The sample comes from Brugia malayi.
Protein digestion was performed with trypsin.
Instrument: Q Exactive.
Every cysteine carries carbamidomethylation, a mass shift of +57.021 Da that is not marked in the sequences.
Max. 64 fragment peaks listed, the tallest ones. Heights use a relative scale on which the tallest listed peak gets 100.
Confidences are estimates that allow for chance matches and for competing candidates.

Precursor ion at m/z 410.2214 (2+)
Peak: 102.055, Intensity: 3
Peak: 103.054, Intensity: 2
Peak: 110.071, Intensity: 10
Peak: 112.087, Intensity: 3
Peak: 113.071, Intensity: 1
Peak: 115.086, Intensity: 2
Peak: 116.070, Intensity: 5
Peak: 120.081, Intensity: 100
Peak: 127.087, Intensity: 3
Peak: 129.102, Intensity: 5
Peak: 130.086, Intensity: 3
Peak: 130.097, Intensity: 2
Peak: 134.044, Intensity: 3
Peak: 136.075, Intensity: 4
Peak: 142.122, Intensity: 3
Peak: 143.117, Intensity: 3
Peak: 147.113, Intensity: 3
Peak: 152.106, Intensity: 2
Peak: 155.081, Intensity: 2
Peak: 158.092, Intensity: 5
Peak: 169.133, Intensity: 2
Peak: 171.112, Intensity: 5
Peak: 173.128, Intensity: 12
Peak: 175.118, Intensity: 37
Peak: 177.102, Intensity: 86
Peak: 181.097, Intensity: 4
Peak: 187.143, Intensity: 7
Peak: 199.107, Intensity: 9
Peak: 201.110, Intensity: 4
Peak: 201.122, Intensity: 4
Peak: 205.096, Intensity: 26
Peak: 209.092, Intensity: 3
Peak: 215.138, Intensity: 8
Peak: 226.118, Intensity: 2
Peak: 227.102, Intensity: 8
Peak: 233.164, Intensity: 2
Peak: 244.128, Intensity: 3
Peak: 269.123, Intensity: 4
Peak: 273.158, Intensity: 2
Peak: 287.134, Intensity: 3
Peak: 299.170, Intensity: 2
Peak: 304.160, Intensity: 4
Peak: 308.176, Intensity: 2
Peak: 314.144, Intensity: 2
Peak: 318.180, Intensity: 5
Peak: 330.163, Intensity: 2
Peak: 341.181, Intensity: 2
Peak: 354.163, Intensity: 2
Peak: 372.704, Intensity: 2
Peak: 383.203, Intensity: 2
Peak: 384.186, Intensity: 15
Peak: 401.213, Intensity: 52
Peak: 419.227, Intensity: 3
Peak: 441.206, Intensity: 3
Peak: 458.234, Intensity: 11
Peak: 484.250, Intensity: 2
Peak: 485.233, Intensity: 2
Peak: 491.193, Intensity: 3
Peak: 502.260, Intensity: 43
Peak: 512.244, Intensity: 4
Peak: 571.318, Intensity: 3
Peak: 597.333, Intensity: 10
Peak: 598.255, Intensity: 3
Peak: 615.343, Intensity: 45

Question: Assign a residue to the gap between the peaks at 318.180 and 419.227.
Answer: A difference of 101.047 is observed; it matches threonine (T), residue mass 101.048.

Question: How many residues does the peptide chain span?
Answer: Peptide length = 7 residues.

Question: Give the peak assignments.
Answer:
120.08,imm F
177.10,a2+
401.21,y3+
615.34,y5+
502.26,y4+
175.12,y1+
205.10,b2+
384.19,y3-NH3+
597.33,y5-H2O+
199.11,TP internal
215.14,LT internal
227.10,PE internal
187.14,LT-CO internal
158.09,y1-NH3+
318.18,b3+
171.11,TP-CO internal
181.10,TP-H2O internal
304.16,y2+
419.23,b4+
112.09,imm R-NH3
102.06,imm E
287.13,y2-NH3+
209.09,PE-H2O internal
308.18,y5++
485.23,y4-NH3+
299.17,y5-H2O++
372.70,y6-H2O++
383.20,y3-H2O+
484.25,y4-H2O+

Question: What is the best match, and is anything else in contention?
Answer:
1) GFLTPER | very strong

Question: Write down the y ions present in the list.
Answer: y1, y2, y3, y4 and y5.